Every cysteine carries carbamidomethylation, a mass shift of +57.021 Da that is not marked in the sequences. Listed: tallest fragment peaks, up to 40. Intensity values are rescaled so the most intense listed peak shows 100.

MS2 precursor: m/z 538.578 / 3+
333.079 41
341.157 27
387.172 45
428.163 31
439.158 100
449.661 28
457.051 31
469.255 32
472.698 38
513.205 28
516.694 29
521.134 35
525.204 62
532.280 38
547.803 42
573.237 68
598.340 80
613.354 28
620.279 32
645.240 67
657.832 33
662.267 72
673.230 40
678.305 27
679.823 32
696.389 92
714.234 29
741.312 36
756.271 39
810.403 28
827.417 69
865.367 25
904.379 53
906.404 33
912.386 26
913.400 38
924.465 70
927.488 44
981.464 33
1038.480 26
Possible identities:
1. HGEDNHPMNLFFR | 99%
Theoretical neutral mass: 1612.7205 Da | Source protein: Patched domain-containing protein 3 (Ptchd3, Q0EEE2) | Order not fixed by the main ion series: H1-D4, N5-H6, F11-R13
Identified fragments:
333.079 41 ?
341.157 27 ?
387.172 45 ?
428.163 31 ?
439.158 100 b(4)
449.661 28 ?
457.051 31 ?
469.255 32 y(3)
472.698 38 ?
513.205 28 ?
516.694 29 b(9)++
521.134 35 ?
525.204 62 ?
532.280 38 ?
547.803 42 ?
573.237 68 b(10)++
598.340 80 ?
613.354 28 ?
620.279 32 ?
645.240 67 ?
657.832 33 ?
662.267 72 ?
673.230 40 b(6)-NH3
678.305 27 ?
679.823 32 ?
696.389 92 y(5)
714.234 29 ?
741.312 36 ?
756.271 39 ?
810.403 28 y(6)-NH3
827.417 69 y(6)
865.367 25 ?
904.379 53 ?
906.404 33 ?
912.386 26 ?
913.400 38 ?
924.465 70 y(7)
927.488 44 ?
981.464 33 ?
1038.480 26 ?

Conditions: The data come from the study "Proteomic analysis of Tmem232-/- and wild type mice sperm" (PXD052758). The sample was sourced from Mus musculus. Digestion was done with trypsin. The mass spectrometer was timsTOF Pro. The peak lists were processed by MaxQuant, which moves fragments of known charge to their 1+ m/z.